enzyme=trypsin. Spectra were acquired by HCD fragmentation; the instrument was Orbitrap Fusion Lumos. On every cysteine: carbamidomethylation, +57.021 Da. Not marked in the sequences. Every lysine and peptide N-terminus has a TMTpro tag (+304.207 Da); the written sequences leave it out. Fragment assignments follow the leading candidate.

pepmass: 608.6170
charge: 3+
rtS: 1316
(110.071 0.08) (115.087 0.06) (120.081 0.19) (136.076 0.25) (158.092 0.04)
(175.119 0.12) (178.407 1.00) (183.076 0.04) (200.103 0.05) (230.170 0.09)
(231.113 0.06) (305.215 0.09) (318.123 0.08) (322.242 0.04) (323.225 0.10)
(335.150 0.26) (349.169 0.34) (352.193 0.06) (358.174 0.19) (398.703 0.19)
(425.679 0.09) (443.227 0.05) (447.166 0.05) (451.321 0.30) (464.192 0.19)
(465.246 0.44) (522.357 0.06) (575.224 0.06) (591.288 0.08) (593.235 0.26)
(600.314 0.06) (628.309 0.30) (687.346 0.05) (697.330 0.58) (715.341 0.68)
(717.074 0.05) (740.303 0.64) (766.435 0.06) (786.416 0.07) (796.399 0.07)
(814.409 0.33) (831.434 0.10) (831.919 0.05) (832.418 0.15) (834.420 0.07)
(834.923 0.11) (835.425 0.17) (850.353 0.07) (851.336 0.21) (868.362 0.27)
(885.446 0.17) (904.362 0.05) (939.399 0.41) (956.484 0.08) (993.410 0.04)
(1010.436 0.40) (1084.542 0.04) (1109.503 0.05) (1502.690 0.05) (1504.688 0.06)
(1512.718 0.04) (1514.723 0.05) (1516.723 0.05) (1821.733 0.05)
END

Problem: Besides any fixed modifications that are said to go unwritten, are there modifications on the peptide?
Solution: No, there is none to report.

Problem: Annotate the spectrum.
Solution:
y1 175.119
y2 335.150
y3 464.192
y4 593.235
y5 740.303
y6 868.362
y7 939.399
y8 1010.436
y9 1109.503
b1 465.246
b2 628.309
b3 715.341
b4 814.409
b5 885.446
b6 956.484
b7 1084.542
y1-NH3 158.092
y2-NH3 318.123
y3-NH3 447.166
y4-H2O 575.224
y6-H2O 850.353
y6-NH3 851.336
y6-H2O^2+ 425.679
y8-NH3 993.410
b3-H2O 697.330
b4-H2O 796.399
a2 600.314
a3 687.346
a4 786.416
AQ internal 200.103
Imm-F 120.081
Imm-Y 136.076
intact tag 305.215

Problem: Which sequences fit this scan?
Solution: CYSVAAQFEECR
Match confidence: 0.99

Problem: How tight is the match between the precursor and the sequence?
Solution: Error -0.6 ppm vs. calculated m/z 608.6174.

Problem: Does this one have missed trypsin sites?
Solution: None present.